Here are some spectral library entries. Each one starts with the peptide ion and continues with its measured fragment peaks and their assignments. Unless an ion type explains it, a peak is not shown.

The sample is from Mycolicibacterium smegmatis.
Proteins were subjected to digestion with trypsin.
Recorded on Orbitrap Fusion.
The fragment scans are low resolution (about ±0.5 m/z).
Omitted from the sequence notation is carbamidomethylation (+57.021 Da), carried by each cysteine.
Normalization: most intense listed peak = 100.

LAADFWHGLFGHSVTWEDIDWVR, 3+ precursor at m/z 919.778
460.28 (100) <y(3)+>
185.14 (71) <b(2)+>
157.11 (69) <a(2)+ or y(1)-H2O+>
1219.60 (68) <y(9)+>
1220.57 (63) <y(9)+ M+1>
1118.55 (57) <y(8)+>
1027.84 (57) <y(17)++>
932.51 (55) <y(7)+>
688.44 (53) <y(5)+>
175.18 (52) <y(1)+>
959.29 (45) <y(16)++>
159.05 (42) <imm. W>
1119.50 (39) <y(8)+ M+1>
803.39 (39) <y(6)+>
461.30 (33) <y(3)+ M+1>
720.48 (30) <b(13)++>
1018.96 (26) <y(17)-NH3++ or y(17)-H2O++>
371.17 (24) <b(4)+>
1318.69 (21) <y(10)+>
1319.68 (20) <y(10)+ M+1>
1120.80 (20) <y(18)++>
933.46 (20) <y(7)+ M+1>
800.42 (19) <y(13)++>
689.43 (19) <y(5)+ M+1>
575.30 (19) <y(4)+>
Confidence in the match: 99%

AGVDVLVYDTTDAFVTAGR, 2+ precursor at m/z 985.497
343.22 (100) <b(4)+>
1316.62 (57) <y(12)+>
136.11 (47) <imm. Y>
129.08 (42) <b(2)+>
215.10 (41) <y(2)-NH3+>
555.24 (40) <b(6)+>
721.37 (39) <y(7)+>
1038.50 (39) <y(10)+>
175.19 (39) <y(1)+>
1153.67 (36) <y(11)+>
442.28 (24) <b(5)+>
303.13 (24) <y(3)+>
1039.49 (24) <y(10)+ M+1>
650.28 (23) <y(6)+>
228.16 (23) <b(3)+>
503.35 (22) <y(5)+>
Confidence in the match: 99%

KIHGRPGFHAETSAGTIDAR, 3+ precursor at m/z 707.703
246.20 (100) <y(2)+>
940.68 (45) <y(18)++>
575.34 (34) <y(5)+>
627.43 (32) <y(18)+++>
872.13 (30) <y(17)++>
891.46 (30) <y(9)+>
616.09 (28) <b(11)++>
501.97 (26) <y(10)-H2O++>
551.51 (25) <b(10)++>
1020.52 (24) <y(10)+>
175.11 (22) <y(1)+>
938.81 (22) <b(18)++>
997.34 (20) <y(19)++>
537.24 (19) <y(11)-H2O++>
632.26 (16) <y(6)+>
459.28 (14) <y(13)+++>
1021.47 (11) <y(10)+ M+1>
Confidence in the match: 99%

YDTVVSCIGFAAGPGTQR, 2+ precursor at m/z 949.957
961.52 (100) <y(10)+>
175.20 (73) <y(1)+>
279.07 (70) <b(2)+>
461.16 (62) <y(4)+ or b(4)-H2O+>
362.16 (58) <b(3)-H2O+>
380.15 (56) <b(3)+>
1321.76 (56) <y(13)+>
686.50 (47) <y(7)+>
1420.69 (37) <y(14)+>
1074.64 (35) <y(11)+>
558.25 (35) <y(5)+>
479.28 (31) <b(4)+>
615.38 (29) <y(6)+>
598.23 (26) <y(6)-NH3+>
Confidence in the match: 99%